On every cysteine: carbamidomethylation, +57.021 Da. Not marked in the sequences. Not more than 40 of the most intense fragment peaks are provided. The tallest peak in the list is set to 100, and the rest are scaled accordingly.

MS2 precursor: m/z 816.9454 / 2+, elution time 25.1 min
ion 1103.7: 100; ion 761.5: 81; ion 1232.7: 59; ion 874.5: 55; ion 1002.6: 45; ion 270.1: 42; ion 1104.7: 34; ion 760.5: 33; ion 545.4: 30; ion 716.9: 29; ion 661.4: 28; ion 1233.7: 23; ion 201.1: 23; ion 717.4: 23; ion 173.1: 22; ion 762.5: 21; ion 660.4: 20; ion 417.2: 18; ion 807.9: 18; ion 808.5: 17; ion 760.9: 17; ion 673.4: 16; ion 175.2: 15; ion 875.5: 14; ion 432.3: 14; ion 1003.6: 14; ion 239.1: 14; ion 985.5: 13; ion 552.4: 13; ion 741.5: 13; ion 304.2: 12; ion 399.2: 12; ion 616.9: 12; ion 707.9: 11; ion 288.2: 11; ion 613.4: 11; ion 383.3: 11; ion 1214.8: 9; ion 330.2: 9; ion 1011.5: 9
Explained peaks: y1 175.2; y2 304.2; y3 432.3; y4 545.4; y5 660.4; y6 761.5; y7 874.5; y8 1002.6; y9 1103.7; y9²⁺ 552.4; y10 1232.7; y10²⁺ 616.9; y11²⁺ 673.4; y12²⁺ 716.9; y13²⁺ 760.5; b2 201.1; b3 288.2; y8-NH3 985.5; y10-H2O 1214.8; y12-H2O²⁺ 707.9; b3-H2O 270.1; b4-H2O 383.3; b6-H2O 613.4; b7-H2O 741.5; a2 173.1; p-H2O²⁺ 807.9; y6 M+1 762.5; y7 M+1 875.5; y8 M+1 1003.6; y9 M+1 1104.7; y10 M+1 1233.7
Best candidate: ISSLETQITDLKER
Certainty: confident, 99%
Formula: C69H121N19O26 | Monoisotopic mass: 1631.8730 Da | Mass error: +2.0 ppm | Bonds covered: 13 of 13 | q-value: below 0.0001 | Measured neutral mass: 1631.876 Da

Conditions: Biological source: Nitrosopumilus maritimus SCM1. Mid-exponential cells; proteins extracted by modified bead-beating method, trypsin digested; LC-MS/MS on Dionex nanoLC coupled to Thermo Orbitrap Fusion. Recorded for this sample: strain: SCM1; material: whole cells; medium: trace metal clean medium with 1 mM ammonia. Digestion enzyme: trypsin. The instrument used was Orbitrap Fusion. Expect fragment mass errors of up to 0.5 m/z.